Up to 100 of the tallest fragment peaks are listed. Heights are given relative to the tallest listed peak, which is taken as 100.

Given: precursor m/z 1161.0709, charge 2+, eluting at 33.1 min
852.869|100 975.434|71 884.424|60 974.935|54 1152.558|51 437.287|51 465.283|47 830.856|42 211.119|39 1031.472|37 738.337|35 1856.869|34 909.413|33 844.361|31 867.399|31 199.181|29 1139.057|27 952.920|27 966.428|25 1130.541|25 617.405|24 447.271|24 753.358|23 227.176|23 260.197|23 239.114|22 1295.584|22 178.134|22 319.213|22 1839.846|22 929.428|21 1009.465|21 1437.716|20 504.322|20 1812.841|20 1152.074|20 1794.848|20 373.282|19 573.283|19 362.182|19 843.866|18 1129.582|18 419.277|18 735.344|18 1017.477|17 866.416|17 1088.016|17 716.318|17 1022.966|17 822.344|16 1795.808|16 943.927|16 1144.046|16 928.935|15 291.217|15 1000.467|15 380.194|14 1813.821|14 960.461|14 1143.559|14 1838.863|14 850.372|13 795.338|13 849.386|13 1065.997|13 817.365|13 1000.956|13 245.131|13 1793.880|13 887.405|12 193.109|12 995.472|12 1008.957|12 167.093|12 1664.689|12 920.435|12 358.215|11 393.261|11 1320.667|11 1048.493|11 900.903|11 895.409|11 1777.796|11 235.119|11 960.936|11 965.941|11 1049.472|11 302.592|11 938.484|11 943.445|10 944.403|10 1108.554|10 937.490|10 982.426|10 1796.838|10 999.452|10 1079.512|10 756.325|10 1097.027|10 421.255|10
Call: IITHPNFNGNTLDNDIMLIK and a potassium ion in place of a proton (+37.956 Da), position not fixed by the fragments
Reliability: 0.90
Alternatives: nothing close
Species: Sus scrofa
Peaks accounted for: 260.197 = y2, 373.282 = y3, 504.322 = y4, 617.405 = y5, 884.424 = y7, 999.452 = y8, 1856.869 = y16, 928.935 = y16 2+, 227.176 = b2, 465.283 = b4, 937.490 = b8, 1108.554 = b10, 1437.716 = b13, 852.869 = b15 2+, 909.413 = b16 2+, 974.935 = b17 2+, 1031.472 = b18 2+, 1088.016 = b19 2+, 753.358 = y6-NH3, 866.416 = y7-H2O, 867.399 = y7-NH3, 982.426 = y8-NH3, 1838.863 = y16-H2O, 1839.846 = y16-NH3, 447.271 = b4-H2O, 843.866 = b15-H2O 2+, 844.361 = b15-NH3 2+, 900.903 = b16-NH3 2+, 966.428 = b17-NH3 2+, 1022.966 = b18-NH3 2+, 1079.512 = b19-NH3 2+, 199.181 = a2, 437.287 = a4, 1152.074 = prec-H2O 2+, 1152.558 = prec-NH3 2+, 211.119 = internal TH-CO, 235.119 = internal HP, 239.114 = internal TH, 245.131 = internal IM, 358.215 = internal IML, 975.434 = b17 2+ M+1

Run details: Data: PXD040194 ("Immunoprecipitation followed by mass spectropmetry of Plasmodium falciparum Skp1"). The sample under study is from Plasmodium falciparum 3D7. The study characterises Cullin-RING E3 ubiquitin ligases of the malaria parasite Plasmodium falciparum. The proteins had been digested by trypsin. Measured on Q Exactive HF (HCD).